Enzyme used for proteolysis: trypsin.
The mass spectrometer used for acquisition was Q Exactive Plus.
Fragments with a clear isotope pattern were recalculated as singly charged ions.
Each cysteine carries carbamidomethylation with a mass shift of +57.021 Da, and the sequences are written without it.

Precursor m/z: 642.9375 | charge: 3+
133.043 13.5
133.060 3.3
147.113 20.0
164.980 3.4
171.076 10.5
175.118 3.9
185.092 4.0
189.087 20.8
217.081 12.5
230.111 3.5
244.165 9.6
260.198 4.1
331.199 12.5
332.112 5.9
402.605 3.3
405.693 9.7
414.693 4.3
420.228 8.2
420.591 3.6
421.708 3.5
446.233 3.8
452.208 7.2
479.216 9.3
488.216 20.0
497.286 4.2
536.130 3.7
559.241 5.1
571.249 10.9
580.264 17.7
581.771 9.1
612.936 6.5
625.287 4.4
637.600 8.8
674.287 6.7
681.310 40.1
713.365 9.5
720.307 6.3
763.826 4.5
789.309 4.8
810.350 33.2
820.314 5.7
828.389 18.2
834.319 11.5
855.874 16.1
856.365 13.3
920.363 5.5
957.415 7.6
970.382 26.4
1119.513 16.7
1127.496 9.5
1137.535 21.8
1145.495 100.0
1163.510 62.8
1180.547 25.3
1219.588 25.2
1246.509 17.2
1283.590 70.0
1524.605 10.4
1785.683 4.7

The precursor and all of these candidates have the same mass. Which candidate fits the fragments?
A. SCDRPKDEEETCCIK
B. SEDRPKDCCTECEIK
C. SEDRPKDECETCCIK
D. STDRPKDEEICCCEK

Which one? C, SEDRPKDECETCCIK. Matched b and y ions per candidate: 12 for A, 12 for B, 21 for C and 3 for D.

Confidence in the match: high, 99%
Annotated peaks: y1 147.11; y2 260.20; y3 420.23; y4 580.26; y5 681.31; y6 810.35; y7 970.38; y11 2+ 720.31; y13 2+ 855.87; b2 217.08; b3 332.11; b4 488.22; b6 713.37; b7 828.39; b7 2+ 414.69; b8 957.42; b8 2+ 479.22; b9 2+ 559.24; b10 1246.51; b11 2+ 674.29; b13 2+ 834.32; a2 189.09; int. DRPK 497.29; Imm-C(cam) 133.04; y13 2+ isotope 856.37